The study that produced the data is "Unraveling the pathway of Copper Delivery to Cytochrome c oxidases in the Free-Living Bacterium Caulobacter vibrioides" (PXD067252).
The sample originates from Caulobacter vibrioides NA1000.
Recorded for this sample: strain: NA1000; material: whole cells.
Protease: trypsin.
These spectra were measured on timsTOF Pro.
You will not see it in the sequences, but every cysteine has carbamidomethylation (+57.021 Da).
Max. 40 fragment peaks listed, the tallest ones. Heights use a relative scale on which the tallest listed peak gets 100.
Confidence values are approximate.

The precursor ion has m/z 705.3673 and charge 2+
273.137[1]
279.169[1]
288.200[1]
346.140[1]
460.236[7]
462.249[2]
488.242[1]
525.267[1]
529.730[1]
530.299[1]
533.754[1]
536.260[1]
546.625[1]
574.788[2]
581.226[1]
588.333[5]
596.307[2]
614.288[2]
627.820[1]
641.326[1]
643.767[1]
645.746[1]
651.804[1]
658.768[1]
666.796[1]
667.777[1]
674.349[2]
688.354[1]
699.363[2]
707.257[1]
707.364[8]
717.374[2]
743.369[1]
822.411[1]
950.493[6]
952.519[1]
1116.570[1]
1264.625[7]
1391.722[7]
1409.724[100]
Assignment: RHVHYEKPSEK (0.90)
Matched intensity: 68%; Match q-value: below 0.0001; Protein match: Small ribosomal subunit protein bS21 (rpsU, Q9A3A7); Protein positions: 43-53; Species: Caulobacter vibrioides; Measured neutral mass: 1408.720 Da; Residues whose order the peaks leave open: R1-H2, V3-H4, P8-K11
Ion assignments:
| m/z | ion |
|---|---|
| 460.236 | y4 |
| 530.299 | b4 |
| 588.333 | y5 |
| 699.363 | y6-H2O |
| 717.374 | y6 |
| 822.411 | b6 |
| 950.493 | b7 |
| 1116.570 | y9 |
| 1409.724 | prec |